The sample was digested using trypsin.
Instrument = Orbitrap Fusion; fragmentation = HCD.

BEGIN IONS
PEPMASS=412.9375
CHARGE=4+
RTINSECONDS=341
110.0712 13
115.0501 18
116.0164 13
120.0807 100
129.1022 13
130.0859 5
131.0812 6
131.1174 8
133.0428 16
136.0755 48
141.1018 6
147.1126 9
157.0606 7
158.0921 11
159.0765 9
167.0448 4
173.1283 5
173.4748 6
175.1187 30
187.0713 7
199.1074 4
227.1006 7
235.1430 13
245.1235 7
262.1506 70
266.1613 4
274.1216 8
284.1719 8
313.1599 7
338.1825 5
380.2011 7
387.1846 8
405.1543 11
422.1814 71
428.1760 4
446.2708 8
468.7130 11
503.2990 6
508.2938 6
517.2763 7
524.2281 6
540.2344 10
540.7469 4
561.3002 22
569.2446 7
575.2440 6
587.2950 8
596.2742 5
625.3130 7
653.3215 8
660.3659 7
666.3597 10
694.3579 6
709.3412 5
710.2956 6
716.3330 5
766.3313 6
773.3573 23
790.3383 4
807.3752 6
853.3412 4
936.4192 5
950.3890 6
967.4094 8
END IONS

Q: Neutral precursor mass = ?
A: Take the m/z, subtract 1.00728, multiply what remains by 4, and you get 1647.721 Da.

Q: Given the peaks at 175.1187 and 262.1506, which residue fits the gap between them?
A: A gap of 87.0319 fits serine (S), residue mass 87.0320.

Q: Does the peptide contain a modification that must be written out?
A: Yes. To be listed: carbamidomethylation on C2, a diglycine remnant of ubiquitin on K3 and carbamidomethylation on C10.

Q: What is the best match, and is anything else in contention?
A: IC[+57.0215]K[+114.0429]HPESNFC[+57.0215]SR
Assignment confidence: 99%

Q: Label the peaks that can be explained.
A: imm(F) 120.0807 | y3 422.1814 | y2 262.1506 | y1 175.1187 | imm(C(cam)) 133.0428 | imm(H) 110.0712 | y1-NH3 158.0921 | y3-NH3 405.1543 | int. C[+57.0215]K[+114.0429]H 540.2344 | b4 653.3215 | b2 274.1216 | int. K[+114.0429]H 380.2011 | y4 569.2446 | int. PE 227.1006 | y2-NH3 245.1235 | int. PESNF 575.2440 | int. PESN 428.1760 | int. PE-CO 199.1074 | b8++ 540.7469

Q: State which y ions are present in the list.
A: y1, y2, y3 and y4.

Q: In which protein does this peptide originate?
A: Alcohol dehydrogenase 1 (Adh1, P00329), residues 103 to 114.